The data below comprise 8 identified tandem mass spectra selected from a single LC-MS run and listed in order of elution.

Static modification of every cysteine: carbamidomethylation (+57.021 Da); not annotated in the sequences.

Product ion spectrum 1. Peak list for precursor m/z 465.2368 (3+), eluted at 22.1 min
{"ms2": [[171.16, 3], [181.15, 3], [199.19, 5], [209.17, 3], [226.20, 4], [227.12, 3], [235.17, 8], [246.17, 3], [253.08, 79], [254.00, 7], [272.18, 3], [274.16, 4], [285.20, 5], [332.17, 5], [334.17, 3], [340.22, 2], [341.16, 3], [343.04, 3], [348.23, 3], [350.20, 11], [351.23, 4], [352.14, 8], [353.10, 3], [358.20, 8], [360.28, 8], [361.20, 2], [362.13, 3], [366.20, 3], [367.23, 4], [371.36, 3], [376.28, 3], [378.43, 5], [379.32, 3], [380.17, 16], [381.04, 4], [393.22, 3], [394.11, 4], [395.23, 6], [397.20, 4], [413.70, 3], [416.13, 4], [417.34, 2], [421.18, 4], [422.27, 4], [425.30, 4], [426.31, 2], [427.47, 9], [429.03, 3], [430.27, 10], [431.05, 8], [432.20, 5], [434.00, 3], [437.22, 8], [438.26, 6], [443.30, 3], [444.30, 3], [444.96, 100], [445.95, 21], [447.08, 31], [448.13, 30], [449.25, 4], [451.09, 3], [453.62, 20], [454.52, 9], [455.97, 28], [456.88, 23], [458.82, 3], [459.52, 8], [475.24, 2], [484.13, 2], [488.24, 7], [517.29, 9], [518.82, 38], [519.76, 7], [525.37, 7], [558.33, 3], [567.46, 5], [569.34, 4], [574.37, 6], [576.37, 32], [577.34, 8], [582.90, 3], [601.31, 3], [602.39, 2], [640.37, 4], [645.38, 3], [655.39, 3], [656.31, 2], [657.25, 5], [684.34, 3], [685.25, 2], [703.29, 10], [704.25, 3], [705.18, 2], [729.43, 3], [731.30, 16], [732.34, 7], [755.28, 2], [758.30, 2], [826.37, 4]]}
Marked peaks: 246.17 is y2, 358.20 is b3, 427.47 is y11³⁺, 437.22 is b4-H2O, 459.52 is parent-H2O³⁺, 518.82 is y9²⁺, 569.34 is y4, 576.37 is y10²⁺, 684.34 is y5, 755.28 is y6, 826.37 is y7
Possible sequences:
* NKDPLAADHWAR | almost certain

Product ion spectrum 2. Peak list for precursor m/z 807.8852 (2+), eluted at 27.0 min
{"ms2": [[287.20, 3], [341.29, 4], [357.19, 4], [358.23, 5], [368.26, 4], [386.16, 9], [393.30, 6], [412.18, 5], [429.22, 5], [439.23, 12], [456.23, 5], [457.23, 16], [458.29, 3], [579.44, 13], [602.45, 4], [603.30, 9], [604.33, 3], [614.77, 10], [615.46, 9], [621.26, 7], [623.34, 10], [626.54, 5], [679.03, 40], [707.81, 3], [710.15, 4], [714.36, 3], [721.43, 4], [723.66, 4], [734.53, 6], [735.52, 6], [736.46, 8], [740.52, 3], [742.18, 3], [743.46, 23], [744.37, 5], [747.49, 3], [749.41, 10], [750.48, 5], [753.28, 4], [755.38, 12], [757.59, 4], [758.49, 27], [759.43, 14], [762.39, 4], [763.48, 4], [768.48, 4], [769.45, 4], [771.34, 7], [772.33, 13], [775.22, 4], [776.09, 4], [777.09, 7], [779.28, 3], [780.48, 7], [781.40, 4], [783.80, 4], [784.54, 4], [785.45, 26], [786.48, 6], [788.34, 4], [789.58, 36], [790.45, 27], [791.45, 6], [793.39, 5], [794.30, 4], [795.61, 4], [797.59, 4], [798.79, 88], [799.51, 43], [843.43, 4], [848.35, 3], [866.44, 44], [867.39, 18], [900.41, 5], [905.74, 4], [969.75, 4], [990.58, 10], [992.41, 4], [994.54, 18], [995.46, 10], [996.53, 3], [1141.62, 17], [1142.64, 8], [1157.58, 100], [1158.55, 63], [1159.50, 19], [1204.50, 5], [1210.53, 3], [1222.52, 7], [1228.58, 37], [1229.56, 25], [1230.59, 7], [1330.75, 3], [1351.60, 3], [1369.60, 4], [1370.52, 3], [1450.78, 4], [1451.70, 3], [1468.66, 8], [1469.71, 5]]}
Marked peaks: 393.30 is y3, 456.23 is b4-H2O, 457.23 is b4-NH3, 458.29 is b4-NH3 iso1, 603.30 is b5-H2O, 621.26 is b5, 623.34 is y5, 679.03 is y12²⁺, 721.43 is a6, 743.46 is y13²⁺, 749.41 is b6, 750.48 is b6 iso1, 788.34 is b7-H2O, 798.79 is parent-H2O²⁺, 848.35 is y8-H2O, 866.44 is y8, 867.39 is y8 iso1, 992.41 is b9, 994.54 is y9, 995.46 is y9 iso1, 1141.62 is y10, 1142.64 is y10 iso1, 1204.50 is b11-H2O, 1222.52 is b11, 1351.60 is b12-H2O, 1369.60 is b12, 1370.52 is b12 iso1, 1450.78 is b13-H2O
Possible sequences:
* EESQFKGGETEFVK | highly likely

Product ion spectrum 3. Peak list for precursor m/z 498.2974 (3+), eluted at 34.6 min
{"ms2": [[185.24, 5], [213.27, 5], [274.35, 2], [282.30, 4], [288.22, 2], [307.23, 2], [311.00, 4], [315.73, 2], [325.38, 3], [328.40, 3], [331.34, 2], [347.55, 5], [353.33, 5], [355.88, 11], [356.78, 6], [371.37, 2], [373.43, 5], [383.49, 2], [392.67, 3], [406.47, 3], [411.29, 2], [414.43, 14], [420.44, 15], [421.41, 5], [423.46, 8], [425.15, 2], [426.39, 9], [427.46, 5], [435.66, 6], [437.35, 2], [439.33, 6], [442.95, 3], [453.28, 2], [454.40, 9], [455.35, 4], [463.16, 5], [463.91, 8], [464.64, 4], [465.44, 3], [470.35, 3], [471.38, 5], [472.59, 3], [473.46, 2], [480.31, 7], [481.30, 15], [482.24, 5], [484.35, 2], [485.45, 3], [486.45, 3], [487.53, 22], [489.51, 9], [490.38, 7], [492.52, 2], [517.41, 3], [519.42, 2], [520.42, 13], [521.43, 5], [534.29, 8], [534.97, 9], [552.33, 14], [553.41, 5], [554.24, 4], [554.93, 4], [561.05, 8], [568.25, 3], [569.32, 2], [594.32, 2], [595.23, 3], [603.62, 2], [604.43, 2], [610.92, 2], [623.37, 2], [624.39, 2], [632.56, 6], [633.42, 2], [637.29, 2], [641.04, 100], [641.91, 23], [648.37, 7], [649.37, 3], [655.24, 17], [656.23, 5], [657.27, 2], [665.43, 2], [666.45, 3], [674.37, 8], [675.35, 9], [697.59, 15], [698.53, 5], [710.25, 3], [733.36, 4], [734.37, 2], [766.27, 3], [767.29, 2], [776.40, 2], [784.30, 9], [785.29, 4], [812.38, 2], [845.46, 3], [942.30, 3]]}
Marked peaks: 185.24 is a2, 213.27 is b2, 274.35 is y2, 373.43 is y3, 414.43 is b9-H2O²⁺, 423.46 is b9²⁺, 426.39 is b4, 487.53 is b10²⁺, 520.42 is y4, 521.43 is y4 iso1, 534.29 is y10²⁺, 561.05 is b11²⁺, 641.04 is y12²⁺, 648.37 is y5, 649.37 is y5 iso1, 697.59 is y13²⁺
Possible sequences:
* VLGRPPPGAQFVVR | almost certain

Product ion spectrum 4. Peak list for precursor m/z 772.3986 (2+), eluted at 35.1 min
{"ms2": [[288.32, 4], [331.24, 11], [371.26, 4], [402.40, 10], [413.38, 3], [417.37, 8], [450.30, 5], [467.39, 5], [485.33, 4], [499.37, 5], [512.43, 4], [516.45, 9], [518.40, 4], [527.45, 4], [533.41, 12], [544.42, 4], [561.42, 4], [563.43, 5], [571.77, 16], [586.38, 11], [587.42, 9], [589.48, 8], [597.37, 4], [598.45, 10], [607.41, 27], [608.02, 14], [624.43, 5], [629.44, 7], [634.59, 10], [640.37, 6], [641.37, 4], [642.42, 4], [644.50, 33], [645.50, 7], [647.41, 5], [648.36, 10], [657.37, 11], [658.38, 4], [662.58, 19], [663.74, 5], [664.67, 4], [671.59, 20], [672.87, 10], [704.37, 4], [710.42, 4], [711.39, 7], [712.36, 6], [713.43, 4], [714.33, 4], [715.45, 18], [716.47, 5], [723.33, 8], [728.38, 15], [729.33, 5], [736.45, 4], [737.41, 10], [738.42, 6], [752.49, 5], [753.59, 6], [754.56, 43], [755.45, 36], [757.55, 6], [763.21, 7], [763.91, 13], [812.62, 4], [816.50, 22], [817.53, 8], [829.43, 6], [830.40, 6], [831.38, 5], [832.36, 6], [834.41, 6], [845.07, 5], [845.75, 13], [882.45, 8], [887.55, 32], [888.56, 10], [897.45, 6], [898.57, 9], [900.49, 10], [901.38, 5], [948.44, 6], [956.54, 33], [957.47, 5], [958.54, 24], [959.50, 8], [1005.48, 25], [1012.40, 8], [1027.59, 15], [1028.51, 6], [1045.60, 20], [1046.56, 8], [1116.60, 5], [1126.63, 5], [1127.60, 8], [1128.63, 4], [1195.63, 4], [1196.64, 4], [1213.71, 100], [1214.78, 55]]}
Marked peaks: 288.32 is y2, 331.24 is b3, 417.37 is y3, 516.45 is y4, 586.38 is b6, 587.42 is y5, 598.45 is y13-H2O²⁺, 607.41 is y13²⁺, 629.44 is a7, 640.37 is b7-NH3, 644.50 is y6, 645.50 is y6 iso1, 657.37 is b7, 658.38 is b7 iso1, 662.58 is y14-H2O²⁺, 671.59 is y14²⁺, 710.42 is b8-H2O, 711.39 is b8-NH3, 715.45 is y7, 716.47 is y7 iso1, 728.38 is b8, 729.33 is b8 iso1, 816.50 is y8, 817.53 is y8 iso1, 829.43 is b9, 882.45 is b10-H2O, 887.55 is y9, 888.56 is y9 iso1, 900.49 is b10, 901.38 is b10 iso1, 958.54 is y10, 959.50 is y10 iso1, 1027.59 is y11-H2O, 1045.60 is y11, 1046.56 is y11 iso1, 1116.60 is y12, 1127.60 is b13, 1128.63 is b13 iso1, 1195.63 is y13-H2O, 1213.71 is y13, 1214.78 is y13 iso1
Possible sequences:
* MAQPASAATAGAVELR | almost certain

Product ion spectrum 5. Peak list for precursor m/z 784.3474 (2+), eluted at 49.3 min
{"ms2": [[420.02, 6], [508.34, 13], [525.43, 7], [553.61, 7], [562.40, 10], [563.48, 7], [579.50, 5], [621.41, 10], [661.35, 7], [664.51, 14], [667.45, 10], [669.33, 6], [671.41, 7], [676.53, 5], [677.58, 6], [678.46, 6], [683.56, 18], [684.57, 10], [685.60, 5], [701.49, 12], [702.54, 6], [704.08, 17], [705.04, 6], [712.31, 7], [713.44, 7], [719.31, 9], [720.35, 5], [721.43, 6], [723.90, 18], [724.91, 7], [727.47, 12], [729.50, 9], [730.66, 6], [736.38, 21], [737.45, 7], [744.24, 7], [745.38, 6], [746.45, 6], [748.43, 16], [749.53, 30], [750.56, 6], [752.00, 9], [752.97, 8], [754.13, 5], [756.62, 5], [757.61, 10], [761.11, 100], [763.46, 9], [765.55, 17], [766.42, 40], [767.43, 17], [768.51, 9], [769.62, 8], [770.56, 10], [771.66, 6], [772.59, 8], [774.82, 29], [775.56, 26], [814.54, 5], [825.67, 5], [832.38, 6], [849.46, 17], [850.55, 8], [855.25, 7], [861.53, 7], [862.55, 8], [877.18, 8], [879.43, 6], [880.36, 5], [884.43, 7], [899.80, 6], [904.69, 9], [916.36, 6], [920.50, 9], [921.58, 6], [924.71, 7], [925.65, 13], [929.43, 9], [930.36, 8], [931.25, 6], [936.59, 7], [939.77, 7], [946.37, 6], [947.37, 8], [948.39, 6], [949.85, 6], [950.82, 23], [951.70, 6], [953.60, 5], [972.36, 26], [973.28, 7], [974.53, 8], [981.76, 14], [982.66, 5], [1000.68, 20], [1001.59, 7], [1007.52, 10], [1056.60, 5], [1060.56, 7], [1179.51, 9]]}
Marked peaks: 508.34 is y3, 621.41 is y4, 683.56 is y12²⁺, 719.31 is b8, 736.38 is y5, 737.45 is y5 iso1, 775.56 is parent-H2O²⁺, 849.46 is y6, 850.55 is y6 iso1, 920.50 is y7, 921.58 is y7 iso1, 929.43 is b10-H2O, 947.37 is b10, 1007.52 is y8, 1060.56 is b11, 1179.51 is y10
Possible sequences:
* AMGEGDSALDIM[Oxidation]WR | highly likely

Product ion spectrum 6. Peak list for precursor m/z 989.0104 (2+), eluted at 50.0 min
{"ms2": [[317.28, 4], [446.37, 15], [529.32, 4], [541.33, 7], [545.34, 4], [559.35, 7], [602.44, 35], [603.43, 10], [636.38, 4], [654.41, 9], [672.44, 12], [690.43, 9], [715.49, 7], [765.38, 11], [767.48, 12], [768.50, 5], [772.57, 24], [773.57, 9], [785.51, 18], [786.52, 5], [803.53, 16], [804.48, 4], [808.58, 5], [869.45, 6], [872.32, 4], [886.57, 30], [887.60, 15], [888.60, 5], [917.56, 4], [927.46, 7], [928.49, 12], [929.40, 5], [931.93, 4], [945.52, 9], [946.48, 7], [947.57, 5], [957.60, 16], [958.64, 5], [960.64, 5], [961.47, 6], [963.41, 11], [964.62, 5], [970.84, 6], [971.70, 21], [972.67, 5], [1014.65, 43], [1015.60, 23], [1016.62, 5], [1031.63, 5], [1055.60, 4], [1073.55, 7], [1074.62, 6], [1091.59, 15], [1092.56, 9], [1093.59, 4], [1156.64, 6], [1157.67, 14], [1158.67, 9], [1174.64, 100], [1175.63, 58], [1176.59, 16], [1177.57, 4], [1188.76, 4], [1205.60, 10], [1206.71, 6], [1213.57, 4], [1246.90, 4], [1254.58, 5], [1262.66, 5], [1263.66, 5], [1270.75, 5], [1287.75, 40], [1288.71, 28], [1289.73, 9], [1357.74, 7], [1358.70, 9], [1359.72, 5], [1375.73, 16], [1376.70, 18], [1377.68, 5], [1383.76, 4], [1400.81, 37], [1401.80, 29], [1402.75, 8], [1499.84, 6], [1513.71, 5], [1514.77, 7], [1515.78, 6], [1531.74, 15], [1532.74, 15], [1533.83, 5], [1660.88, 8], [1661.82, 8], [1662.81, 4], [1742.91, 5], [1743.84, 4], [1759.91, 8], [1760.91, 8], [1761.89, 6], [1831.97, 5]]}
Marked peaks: 317.28 is y3, 446.37 is y4, 545.34 is y5, 559.35 is b6-H2O, 602.44 is y6, 603.43 is y6 iso1, 672.44 is b7-H2O, 690.43 is b7, 715.49 is y7, 772.57 is y8, 773.57 is y8 iso1, 785.51 is b8-H2O, 803.53 is b8, 804.48 is b8 iso1, 869.45 is y9-NH3, 886.57 is y9, 887.60 is y9 iso1, 945.52 is b9-H2O, 957.60 is y10, 958.64 is y10 iso1, 963.41 is b9, 1014.65 is y11, 1015.60 is y11 iso1, 1073.55 is b11-H2O, 1091.59 is b11, 1092.56 is b11 iso1, 1156.64 is y12-H2O, 1157.67 is y12-NH3, 1158.67 is y12-NH3 iso1, 1174.64 is y12, 1175.63 is y12 iso1, 1188.76 is b12-NH3, 1205.60 is b12, 1206.71 is b12 iso1, 1262.66 is b13, 1270.75 is y13-NH3, 1287.75 is y13, 1288.71 is y13 iso1, 1357.74 is b14-H2O, 1358.70 is b14-NH3, 1359.72 is b14-NH3 iso1, 1375.73 is b14, 1383.76 is y14-NH3, 1400.81 is y14, 1401.80 is y14 iso1, 1499.84 is y15, 1514.77 is b16-NH3, 1515.78 is b16-NH3 iso1, 1531.74 is b16, 1532.74 is b16 iso1, 1660.88 is b17, 1661.82 is b17 iso1, 1742.91 is b18-NH3, 1743.84 is b18-NH3 iso1, 1759.91 is b18, 1760.91 is b18 iso1
Possible sequences:
* MATSSVLICGANGLGVEVAK | almost certain

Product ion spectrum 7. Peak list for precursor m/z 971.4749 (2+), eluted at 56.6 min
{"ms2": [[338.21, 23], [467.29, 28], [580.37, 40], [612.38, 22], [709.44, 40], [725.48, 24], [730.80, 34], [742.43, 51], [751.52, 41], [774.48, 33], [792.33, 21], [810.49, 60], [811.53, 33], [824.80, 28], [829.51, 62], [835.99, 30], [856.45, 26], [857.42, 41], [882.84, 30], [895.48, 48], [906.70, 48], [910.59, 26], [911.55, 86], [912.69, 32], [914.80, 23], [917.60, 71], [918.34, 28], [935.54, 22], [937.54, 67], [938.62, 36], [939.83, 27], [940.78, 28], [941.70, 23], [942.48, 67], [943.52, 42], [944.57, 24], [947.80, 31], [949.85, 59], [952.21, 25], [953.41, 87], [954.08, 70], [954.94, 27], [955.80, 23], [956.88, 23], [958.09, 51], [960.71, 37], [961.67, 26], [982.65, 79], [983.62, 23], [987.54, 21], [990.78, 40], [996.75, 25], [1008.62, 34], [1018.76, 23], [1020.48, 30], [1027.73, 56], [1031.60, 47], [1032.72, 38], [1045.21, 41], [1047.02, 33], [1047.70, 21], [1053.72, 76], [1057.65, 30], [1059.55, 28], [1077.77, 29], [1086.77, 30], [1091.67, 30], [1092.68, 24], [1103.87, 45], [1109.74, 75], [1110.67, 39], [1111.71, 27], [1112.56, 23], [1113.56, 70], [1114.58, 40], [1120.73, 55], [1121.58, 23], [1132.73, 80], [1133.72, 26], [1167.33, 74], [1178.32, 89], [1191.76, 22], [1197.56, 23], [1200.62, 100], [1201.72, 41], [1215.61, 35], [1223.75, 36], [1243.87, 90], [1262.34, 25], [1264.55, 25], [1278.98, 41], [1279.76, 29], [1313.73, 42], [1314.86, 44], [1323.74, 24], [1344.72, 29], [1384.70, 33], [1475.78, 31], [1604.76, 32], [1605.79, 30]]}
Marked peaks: 338.21 is y2, 467.29 is y3, 580.37 is y4, 612.38 is b7-NH3, 709.44 is y5, 725.48 is b8-NH3, 742.43 is b8, 810.49 is y6, 811.53 is y6 iso1, 829.51 is b9, 911.55 is y7, 912.69 is y7 iso1, 914.80 is y17²⁺, 982.65 is y8, 983.62 is y8 iso1, 1031.60 is b11, 1032.72 is b11 iso1, 1113.56 is y9, 1114.58 is y9 iso1, 1132.73 is b12, 1133.72 is b12 iso1, 1200.62 is y10, 1201.72 is y10 iso1, 1313.73 is y11, 1344.72 is b14-H2O, 1384.70 is y12, 1475.78 is b15, 1604.76 is b16, 1605.79 is b16 iso1
Possible sequences:
* NMVAAAALSMATTELEYR | almost certain

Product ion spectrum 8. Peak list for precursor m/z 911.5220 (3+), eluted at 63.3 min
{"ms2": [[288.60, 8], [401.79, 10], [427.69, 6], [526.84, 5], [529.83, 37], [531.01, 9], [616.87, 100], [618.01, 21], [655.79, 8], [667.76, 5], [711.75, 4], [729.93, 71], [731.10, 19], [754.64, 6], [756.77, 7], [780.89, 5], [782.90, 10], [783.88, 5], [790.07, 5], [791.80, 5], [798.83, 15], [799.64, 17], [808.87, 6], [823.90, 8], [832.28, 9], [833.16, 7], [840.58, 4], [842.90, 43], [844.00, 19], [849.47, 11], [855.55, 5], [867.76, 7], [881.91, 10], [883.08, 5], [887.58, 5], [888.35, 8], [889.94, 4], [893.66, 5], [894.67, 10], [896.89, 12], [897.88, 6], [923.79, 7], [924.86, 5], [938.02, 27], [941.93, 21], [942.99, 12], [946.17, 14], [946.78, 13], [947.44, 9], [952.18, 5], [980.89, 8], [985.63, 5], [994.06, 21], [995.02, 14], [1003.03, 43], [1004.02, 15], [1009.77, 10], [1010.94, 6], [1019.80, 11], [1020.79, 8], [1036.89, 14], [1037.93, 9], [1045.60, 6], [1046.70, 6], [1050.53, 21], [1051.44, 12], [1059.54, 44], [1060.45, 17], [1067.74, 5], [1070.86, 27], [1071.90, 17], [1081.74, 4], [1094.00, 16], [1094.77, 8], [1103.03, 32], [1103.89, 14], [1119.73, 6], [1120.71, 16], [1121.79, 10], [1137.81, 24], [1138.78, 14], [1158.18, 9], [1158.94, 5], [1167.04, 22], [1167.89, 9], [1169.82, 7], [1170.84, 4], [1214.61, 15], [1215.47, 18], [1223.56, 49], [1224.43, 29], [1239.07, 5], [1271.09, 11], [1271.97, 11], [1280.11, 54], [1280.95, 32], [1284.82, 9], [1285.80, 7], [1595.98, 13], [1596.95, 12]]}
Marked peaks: 288.60 is y2, 529.83 is y4, 531.01 is y4 iso1, 616.87 is y5, 618.01 is y5 iso1, 711.75 is y6-H2O, 729.93 is y6, 731.10 is y6 iso1, 782.90 is b14²⁺, 791.80 is b7-NH3, 798.83 is y14²⁺, 808.87 is b7, 832.28 is b15²⁺, 842.90 is y7, 844.00 is y7 iso1, 849.47 is y15²⁺, 896.89 is b16²⁺ or y16-H2O²⁺, 923.79 is b8, 941.93 is y8, 942.99 is y8 iso1, 1003.03 is b18²⁺, 1019.80 is y18²⁺ or b9-NH3, 1036.89 is b9, 1037.93 is b9 iso1, 1050.53 is b19-H2O²⁺, 1059.54 is b19²⁺, 1070.86 is y9, 1071.90 is y9 iso1, 1094.00 is b20-H2O²⁺, 1103.03 is b20²⁺, 1137.81 is b10, 1138.78 is b10 iso1, 1167.04 is b21²⁺, 1214.61 is b22-H2O²⁺, 1223.56 is b22²⁺, 1239.07 is y22²⁺, 1271.09 is b23-H2O²⁺, 1280.11 is b23²⁺, 1284.82 is y11, 1285.80 is y11 iso1
Possible sequences:
* QKPIDLLDLTPDVDVEVLLSQIIR | almost certain

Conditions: Taxon: Chlamydomonas reinhardtii. Recorded for this sample: run type: fraction series; material: whole cells; fraction: 50. Proteins were subjected to digestion with trypsin. Which fragmentation method? CID. Fragments were measured at unit resolution, so match them within 0.5 m/z.